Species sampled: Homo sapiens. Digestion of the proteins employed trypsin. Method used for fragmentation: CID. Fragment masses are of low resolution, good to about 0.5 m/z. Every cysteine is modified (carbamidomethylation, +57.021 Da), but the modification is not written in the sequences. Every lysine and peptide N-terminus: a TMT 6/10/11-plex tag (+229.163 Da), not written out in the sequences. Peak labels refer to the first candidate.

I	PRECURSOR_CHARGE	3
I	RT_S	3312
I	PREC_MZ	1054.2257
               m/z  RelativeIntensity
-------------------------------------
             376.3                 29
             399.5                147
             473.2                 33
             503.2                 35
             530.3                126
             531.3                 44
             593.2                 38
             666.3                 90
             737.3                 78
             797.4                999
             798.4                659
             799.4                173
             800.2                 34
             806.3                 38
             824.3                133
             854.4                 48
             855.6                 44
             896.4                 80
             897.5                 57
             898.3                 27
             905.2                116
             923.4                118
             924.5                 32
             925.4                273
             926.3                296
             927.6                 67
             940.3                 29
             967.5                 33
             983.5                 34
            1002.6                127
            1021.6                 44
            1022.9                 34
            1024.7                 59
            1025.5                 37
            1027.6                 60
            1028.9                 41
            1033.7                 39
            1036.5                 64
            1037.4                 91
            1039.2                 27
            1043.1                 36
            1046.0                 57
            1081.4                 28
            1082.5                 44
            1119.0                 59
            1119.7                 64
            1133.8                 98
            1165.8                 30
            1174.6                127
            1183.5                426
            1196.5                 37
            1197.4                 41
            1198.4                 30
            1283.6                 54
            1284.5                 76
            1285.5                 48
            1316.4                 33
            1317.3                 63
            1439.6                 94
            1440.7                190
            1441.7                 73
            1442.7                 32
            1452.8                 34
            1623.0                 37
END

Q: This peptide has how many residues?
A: 29 residues in total.

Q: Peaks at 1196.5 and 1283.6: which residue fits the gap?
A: It works out to 87.1, which fits serine (S) (residue mass 87.0).

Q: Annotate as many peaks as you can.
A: 376.3 [y1] | 473.2 [y2] | 530.3 [y3] | 797.4 [y6] | 399.5 [y6(2+)] | 896.4 [y7] | 967.5 [y8] | 1024.7 [y9] | 1284.5 [y26(2+)] | 593.2 [b3] | 854.4 [b6] | 925.4 [b7] | 1196.5 [b10] | 1283.6 [b11] | 531.3 [y3 isotope] | 798.4 [y6 isotope] | 1025.5 [y9 isotope]

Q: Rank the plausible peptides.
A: {"SYLSSSAPSSSPAGLDGSQQGAVPGLGPK": 0.99}

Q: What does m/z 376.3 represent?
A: It is y1 at m/z 376.3: the last residue (K), charge 1+.

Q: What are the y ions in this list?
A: y1, y2, y3, y6, y7, y8, y9 and y26.